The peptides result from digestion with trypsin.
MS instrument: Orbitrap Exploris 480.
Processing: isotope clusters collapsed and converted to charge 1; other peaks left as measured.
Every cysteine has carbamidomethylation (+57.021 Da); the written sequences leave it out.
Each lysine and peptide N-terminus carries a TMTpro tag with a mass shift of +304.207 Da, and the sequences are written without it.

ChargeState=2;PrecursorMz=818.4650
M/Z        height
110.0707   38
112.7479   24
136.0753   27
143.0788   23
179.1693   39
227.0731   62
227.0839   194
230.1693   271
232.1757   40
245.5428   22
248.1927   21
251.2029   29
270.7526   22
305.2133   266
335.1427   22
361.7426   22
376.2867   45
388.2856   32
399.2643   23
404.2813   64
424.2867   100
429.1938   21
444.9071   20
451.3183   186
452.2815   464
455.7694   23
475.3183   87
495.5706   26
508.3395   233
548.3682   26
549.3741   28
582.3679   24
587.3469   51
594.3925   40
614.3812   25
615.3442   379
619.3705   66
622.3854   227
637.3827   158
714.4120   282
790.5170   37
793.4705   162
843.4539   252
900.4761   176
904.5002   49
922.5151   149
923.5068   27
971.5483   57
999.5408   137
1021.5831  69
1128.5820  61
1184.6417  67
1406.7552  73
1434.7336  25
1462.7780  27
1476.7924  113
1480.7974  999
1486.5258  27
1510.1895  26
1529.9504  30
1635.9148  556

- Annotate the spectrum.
  451.3183 y1
508.3395 y2
637.3827 y3
793.4705 y5
922.5151 y6
1021.5831 y7
1184.6417 y8
452.2815 b1
615.3442 b2
714.4120 b3
843.4539 b4
900.4761 b5
999.5408 b6
1128.5820 b7
619.3705 y3-H2O
904.5002 y6-H2O
424.2867 a1
587.3469 a2
971.5483 a6
1635.9148 precursor
136.0753 immonium Y
305.2133 cleaved tag

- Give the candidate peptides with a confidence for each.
  FYVEGVEGK 0.99